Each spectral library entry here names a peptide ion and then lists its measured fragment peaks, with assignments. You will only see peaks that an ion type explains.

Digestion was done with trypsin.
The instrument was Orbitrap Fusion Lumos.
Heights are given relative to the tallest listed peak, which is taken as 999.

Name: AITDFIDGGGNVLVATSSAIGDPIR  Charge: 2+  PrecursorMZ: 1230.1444
157.134|75 a2
175.119|151 y1
185.129|131 b2
217.080|58 int(TD)
233.165|46 int(FI-CO)
261.161|40 int(FI)
263.103|87 int(DF)
368.230|73 y3-NH3
383.194|81 b4-H2O
385.257|999 y3
401.205|94 b4
530.258|42 b5-H2O
548.273|134 b5
557.306|129 y5
670.390|74 y6
741.425|52 y7
828.453|50 y8
915.502|92 y9
1016.533|172 y10
1087.573|501 y11
1160.535|50 b12
1186.640|310 y12
1299.720|273 y13
1398.780|63 y14
1512.848|58 y15
1626.892|70 y17
1683.901|209 y18
1798.928|184 y19
1799.926|263 y19+i
Posterior probability: 99%

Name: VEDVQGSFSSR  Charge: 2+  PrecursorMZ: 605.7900
120.081|185 F immonium
145.062|41 int(GS)
175.119|181 y1
187.108|287 int(DV-CO)
201.124|540 a2
215.104|75 int(DV)
227.066|48 int(ED-H2O)
228.135|63 int(VQ)
229.119|401 b2
245.078|123 int(ED)
262.153|45 y2
343.163|50 int(DVQ)
344.147|770 b3
349.185|86 y3
375.682|56 y7-H2O^2
415.220|153 a4
443.213|56 b4
496.256|113 y4
583.286|134 y5
640.307|925 y6
750.349|107 y7-H2O
751.341|200 y7-NH3
768.365|999 y7
867.433|367 y8
965.439|66 y9-NH3
982.458|875 y9
1111.500|202 y10
Posterior probability: 99%